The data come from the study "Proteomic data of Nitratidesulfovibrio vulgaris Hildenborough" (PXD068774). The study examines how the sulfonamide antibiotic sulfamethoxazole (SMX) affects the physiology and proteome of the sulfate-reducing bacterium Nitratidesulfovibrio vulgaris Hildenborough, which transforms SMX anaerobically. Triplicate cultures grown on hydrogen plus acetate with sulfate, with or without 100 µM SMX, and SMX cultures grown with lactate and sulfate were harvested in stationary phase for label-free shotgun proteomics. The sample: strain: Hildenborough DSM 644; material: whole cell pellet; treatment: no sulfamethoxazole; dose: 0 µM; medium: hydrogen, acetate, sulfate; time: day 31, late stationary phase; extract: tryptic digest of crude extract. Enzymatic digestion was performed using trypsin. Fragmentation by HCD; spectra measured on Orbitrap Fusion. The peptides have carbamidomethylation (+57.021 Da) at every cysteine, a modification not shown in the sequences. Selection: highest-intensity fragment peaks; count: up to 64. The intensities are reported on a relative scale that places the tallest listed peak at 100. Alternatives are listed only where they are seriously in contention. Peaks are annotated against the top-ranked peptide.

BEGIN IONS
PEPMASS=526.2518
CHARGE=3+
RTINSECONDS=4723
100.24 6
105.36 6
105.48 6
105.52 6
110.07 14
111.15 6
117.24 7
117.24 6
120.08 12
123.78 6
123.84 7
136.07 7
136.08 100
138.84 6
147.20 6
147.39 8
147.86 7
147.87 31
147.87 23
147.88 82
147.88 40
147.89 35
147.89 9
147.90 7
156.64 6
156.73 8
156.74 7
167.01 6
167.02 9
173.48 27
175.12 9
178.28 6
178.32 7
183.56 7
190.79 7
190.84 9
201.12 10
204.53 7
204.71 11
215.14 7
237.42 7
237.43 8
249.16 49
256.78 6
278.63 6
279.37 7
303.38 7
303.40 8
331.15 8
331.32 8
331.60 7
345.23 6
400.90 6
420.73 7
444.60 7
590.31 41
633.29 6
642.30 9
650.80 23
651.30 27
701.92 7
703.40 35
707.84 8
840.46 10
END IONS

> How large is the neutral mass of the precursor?
1575.734 Da [(m/z − 1.00728) × 3].

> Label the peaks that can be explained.
110.07 → imm H
136.08 → imm Y
175.12 → y1
249.16 → a2
345.23 → y3
420.73 → y7++
590.31 → y5
650.80 → y11++
651.30 → y11++ 13C
703.40 → y6
840.46 → y7

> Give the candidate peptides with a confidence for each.
YLESDEHIMNLGR (confidence 99%)

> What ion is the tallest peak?
m/z 136.08 represents imm Y, namely the immonium ion of tyrosine.